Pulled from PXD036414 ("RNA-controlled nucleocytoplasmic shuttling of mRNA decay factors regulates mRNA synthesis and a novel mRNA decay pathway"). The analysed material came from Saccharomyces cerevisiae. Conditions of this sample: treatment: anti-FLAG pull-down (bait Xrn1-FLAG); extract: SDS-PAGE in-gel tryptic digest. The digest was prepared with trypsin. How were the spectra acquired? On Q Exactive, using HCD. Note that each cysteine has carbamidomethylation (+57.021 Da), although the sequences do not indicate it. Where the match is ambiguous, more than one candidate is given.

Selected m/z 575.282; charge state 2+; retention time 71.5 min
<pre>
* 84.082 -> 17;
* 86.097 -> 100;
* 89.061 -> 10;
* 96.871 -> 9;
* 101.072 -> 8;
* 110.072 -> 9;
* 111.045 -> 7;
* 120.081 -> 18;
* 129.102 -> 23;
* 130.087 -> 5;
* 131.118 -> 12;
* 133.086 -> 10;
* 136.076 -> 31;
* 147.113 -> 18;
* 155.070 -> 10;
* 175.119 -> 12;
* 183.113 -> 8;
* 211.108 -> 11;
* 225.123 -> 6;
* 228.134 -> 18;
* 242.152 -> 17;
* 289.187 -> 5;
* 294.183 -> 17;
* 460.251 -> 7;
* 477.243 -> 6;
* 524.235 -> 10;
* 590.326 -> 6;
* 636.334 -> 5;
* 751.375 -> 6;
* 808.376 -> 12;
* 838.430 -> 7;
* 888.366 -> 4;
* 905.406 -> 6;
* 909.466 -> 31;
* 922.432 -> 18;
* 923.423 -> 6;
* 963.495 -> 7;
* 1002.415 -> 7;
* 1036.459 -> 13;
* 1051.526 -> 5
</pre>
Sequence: LNNGNLDDFK
Estimated probability: 0.99
Bond coverage: 7 of 9; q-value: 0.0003; Source protein: Nucleolar pre-ribosomal-associated protein 2 (URB2, P47108); Position in protein: 60-69; Neutral mass: 1148.549 Da; Residues whose order the peaks leave open: N5-L6
Assigned peaks:
<pre>
* 84.082 -> 17 "imm K-NH3";
* 86.097 -> 100 "imm L/I";
* 89.061 -> 10 "?";
* 96.871 -> 9 "?";
* 101.072 -> 8 "?";
* 110.072 -> 9 "?";
* 111.045 -> 7 "?";
* 120.081 -> 18 "imm F";
* 129.102 -> 23 "y1-H2O";
* 130.087 -> 5 "y1-NH3";
* 131.118 -> 12 "?";
* 133.086 -> 10 "?";
* 136.076 -> 31 "?";
* 147.113 -> 18 "y1";
* 155.070 -> 10 "?";
* 175.119 -> 12 "?";
* 183.113 -> 8 "?";
* 211.108 -> 11 "b2-NH3";
* 225.123 -> 6 "?";
* 228.134 -> 18 "b2";
* 242.152 -> 17 "?";
* 289.187 -> 5 "?";
* 294.183 -> 17 "y2";
* 460.251 -> 7 "?";
* 477.243 -> 6 "?";
* 524.235 -> 10 "y4";
* 590.326 -> 6 "?";
* 636.334 -> 5 "?";
* 751.375 -> 6 "y6";
* 808.376 -> 12 "y7";
* 838.430 -> 7 "?";
* 888.366 -> 4 "?";
* 905.406 -> 6 "y8-NH3";
* 909.466 -> 31 "?";
* 922.432 -> 18 "y8";
* 923.423 -> 6 "?";
* 963.495 -> 7 "?";
* 1002.415 -> 7 "?";
* 1036.459 -> 13 "y9";
* 1051.526 -> 5 "?"
</pre>